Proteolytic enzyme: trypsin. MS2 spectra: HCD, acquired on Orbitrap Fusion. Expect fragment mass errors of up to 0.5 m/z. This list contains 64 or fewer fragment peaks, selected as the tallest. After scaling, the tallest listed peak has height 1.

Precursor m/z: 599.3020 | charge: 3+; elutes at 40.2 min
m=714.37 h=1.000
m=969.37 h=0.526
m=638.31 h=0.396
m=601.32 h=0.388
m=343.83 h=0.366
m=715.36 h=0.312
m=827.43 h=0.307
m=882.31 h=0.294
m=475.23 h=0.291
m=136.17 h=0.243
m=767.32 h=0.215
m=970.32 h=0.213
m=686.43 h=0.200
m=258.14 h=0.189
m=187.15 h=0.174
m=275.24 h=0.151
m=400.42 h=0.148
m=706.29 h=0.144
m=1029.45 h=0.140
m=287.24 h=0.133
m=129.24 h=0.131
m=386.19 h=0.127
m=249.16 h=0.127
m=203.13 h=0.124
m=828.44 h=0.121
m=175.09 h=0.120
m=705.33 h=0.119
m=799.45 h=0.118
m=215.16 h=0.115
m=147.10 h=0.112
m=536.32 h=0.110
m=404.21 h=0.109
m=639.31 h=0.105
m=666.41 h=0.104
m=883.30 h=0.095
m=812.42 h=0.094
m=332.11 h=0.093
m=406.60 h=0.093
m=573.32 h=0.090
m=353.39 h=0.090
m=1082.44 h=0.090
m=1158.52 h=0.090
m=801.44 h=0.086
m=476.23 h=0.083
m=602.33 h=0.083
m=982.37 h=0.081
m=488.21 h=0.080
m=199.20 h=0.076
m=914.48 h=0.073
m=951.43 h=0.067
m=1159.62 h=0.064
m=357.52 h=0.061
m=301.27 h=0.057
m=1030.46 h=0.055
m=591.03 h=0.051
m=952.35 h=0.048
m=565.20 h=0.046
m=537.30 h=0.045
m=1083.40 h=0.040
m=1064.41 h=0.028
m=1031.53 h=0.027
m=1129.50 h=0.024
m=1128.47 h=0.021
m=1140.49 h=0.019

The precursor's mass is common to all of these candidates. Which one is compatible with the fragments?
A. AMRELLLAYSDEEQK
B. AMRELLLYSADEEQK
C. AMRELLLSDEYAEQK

Best fit: C
Number of matched b and y ions: 12 for A, 12 for B and 19 for C.

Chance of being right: 99%
Fragment ions: Y immonium (136.17), y1 (147.10), a2 (175.09), b2 (203.13), y2-NH3 (258.14), y2 (275.24), b5 2+ (301.27), y3-H2O (386.19), y3 (404.21), y4 (475.23), y4 isotope (476.23), b4 (488.21), a5 (573.32), b5 (601.32), b5 isotope (602.33), y5 (638.31), y5 isotope (639.31), b6 (714.37), b6 isotope (715.36), y6 (767.32), b7 (827.43), b7 isotope (828.44), y7 (882.31), y7 isotope (883.30), b8 (914.48), y8-H2O (951.43), y8 (969.37), y8 isotope (970.32), b9 (1029.45), b9 isotope (1030.46), y9-H2O (1064.41), y9 (1082.44), y9 isotope (1083.40), b10-H2O (1140.49), b10 (1158.52), b10 isotope (1159.62)